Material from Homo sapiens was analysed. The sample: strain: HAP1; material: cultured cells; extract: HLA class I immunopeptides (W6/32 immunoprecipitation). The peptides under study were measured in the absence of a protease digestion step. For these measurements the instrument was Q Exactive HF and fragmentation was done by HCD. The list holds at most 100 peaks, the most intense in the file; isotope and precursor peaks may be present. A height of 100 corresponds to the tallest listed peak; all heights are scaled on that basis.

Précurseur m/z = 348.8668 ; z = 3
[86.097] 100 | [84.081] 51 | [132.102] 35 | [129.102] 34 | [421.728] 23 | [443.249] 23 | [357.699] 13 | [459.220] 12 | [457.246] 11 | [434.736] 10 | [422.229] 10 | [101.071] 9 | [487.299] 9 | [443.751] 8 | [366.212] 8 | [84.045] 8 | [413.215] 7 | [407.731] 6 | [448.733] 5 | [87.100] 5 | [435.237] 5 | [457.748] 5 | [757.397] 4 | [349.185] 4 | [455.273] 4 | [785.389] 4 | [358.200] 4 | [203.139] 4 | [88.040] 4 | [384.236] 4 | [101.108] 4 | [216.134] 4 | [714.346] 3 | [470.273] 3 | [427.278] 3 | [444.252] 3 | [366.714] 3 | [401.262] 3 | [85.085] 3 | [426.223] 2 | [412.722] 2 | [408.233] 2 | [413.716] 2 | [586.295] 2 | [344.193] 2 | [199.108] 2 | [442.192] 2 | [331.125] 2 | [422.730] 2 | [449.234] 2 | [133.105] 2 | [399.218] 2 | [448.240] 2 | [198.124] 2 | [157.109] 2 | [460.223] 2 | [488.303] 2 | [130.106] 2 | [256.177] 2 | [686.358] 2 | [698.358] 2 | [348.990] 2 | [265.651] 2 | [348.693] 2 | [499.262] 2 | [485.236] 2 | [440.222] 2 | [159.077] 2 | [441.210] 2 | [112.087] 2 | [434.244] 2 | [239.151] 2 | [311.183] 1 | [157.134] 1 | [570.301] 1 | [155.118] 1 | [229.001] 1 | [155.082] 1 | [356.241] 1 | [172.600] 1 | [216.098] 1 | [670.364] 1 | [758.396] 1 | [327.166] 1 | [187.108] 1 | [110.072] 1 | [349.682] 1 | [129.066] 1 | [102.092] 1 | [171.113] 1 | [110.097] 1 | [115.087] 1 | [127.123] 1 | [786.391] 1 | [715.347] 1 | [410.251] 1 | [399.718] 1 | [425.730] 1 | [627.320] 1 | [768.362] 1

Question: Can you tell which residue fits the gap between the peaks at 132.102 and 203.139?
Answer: The interval measures 71.037 and matches alanine (A), residue mass 71.037.

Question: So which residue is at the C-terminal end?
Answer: Leucine or isoleucine, written L/I.

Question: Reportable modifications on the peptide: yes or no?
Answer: None.

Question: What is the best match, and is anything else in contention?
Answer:
- KSQDVRQAL | 0.99

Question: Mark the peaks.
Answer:
86.097 immonium L/I
84.081 immonium K-NH3
132.102 y1
421.728 b7 2+
357.699 b6 2+
459.220 b4
457.246 b8 2+
422.229 b7 2+ 13C
101.071 immonium Q
487.299 y4
84.045 immonium Q-NH3
413.215 b7-NH3 2+
448.733 b8-NH3 2+
87.100 immonium L/I 13C
457.748 b8 2+ 13C
455.273 internal-VRQA
358.200 b6 2+ 13C
203.139 y2
88.040 immonium D
384.236 internal-VRQ
101.108 a1
216.134 b2
470.273 y4-NH3
85.085 immonium K-NH3 13C
412.722 b7-H2O 2+
413.716 b7-NH3 2+ 13C
344.193 b3
199.108 b2-NH3
442.192 b4-NH3
331.125 internal-SQD
422.730 b7 2+ 13C2
449.234 b8-NH3 2+ 13C
133.105 y1 13C
448.240 b8-H2O 2+
198.124 b2-H2O
460.223 b4 13C
488.303 y4 13C
256.177 internal-VR
499.262 internal-QDVR
441.210 b4-H2O
112.087 immonium R-NH3
172.600 b3 2+
216.098 internal-SQ
327.166 b3-NH3

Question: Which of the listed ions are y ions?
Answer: y1, y2 and y4.

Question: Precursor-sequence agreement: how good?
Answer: The error is +5.9 ppm, given a calculated m/z of 348.8647.